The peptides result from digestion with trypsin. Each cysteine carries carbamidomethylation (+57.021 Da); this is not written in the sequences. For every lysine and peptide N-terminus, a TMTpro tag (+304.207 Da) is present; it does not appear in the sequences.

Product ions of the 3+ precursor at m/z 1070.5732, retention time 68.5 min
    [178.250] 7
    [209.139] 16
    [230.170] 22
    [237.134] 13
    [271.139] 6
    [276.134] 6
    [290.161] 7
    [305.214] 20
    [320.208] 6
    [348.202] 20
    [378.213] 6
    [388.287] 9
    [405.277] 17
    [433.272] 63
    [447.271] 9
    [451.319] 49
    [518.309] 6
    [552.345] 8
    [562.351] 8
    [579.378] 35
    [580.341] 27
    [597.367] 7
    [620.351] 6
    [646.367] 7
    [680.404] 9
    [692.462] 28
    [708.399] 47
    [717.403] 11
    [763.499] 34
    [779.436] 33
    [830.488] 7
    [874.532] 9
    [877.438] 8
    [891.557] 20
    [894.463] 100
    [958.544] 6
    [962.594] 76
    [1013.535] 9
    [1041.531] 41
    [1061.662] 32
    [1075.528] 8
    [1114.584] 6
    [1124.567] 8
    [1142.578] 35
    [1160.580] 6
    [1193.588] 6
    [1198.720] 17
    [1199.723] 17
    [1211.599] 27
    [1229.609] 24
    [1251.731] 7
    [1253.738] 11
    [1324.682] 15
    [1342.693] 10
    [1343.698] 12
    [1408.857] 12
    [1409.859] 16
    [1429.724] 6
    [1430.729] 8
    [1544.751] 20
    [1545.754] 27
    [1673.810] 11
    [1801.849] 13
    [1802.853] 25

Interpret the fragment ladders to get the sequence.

The precursor m/z of 1070.5732 at charge 3+ translates to a neutral mass of 3208.698 Da.

Starting from water plus a proton (19.018), the y series reads from the C-terminus:
y1 451.319: +432.301 = K(+304.21)
y2 579.378: +128.059 = Q
y3 692.462: +113.084 = L/I
y4 763.499: +71.037 = A
y5 891.557: +128.058 = Q
y6 962.594: +71.037 = A
y7 1061.662: +99.068 = V
y8 1198.720: +137.058 = H
y10 1408.857: +210.137 = possibly L/I + P
From the last y ion up to MH+: 1800.85 = residues left unassigned

Reading the b ions from the N-terminus, with a proton (1.007) as the start:
b1 433.272: +432.265 = Q with the terminal +304.21
b2 580.341: +147.069 = F
b3 708.399: +128.058 = Q
b4 779.436: +71.037 = A
b5 894.463: +115.027 = D
b6 1041.531: +147.068 = F
b7 1142.578: +101.047 = T
b8 1229.609: +87.031 = S
b9 1342.693: +113.084 = L/I
b10 1429.724: +87.031 = S
b11 1544.751: +115.027 = D
b13 1801.849: +257.098 = possibly A + W, or C(+57.02) + P, or E + Q

These singly charged ions give only part of the sequence: QFQADFTSLSD<257.098><210.137>HVAQALQK. Mass does not tell L from I, so L stands for either.

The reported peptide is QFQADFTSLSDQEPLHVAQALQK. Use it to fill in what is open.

257.098 = QE (calculated 257.101)
210.137 = PL (calculated 210.137)
Whole peptide: calculated 3208.701 Da, measured 3208.698.

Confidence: firm, 99%
Fragment ions:
894.463: b5
962.594: y6
433.272: b1
451.319: y1
708.399: b3
1041.531: b6
579.378: y2
1142.578: b7
763.499: y4
779.436: b4
1061.662: y7
692.462: y3
1211.599: b8-H2O
580.341: b2
1545.754: b11 isotope
1802.853: b13 isotope
1229.609: b8
891.557: y5
1544.751: b11
305.214: whole tag
348.202: internal PLH
405.277: a1
1199.723: y8 isotope
1198.720: y8
1409.859: y10 isotope
209.139: internal HV-CO
1324.682: b9-H2O
1801.849: b13
237.134: internal HV
1408.857: y10
1343.698: b9 isotope
1342.693: b9
1013.535: a6
447.271: internal PLHV
874.532: y5-NH3
680.404: a3
1430.729: b10 isotope
562.351: y2-NH3
877.438: b5-NH3
1124.567: b17++
552.345: a2
646.367: internal PLHVAQ
1114.584: a7
271.139: internal AQA
518.309: internal PLHVA
1429.724: b10
276.134: internal FQ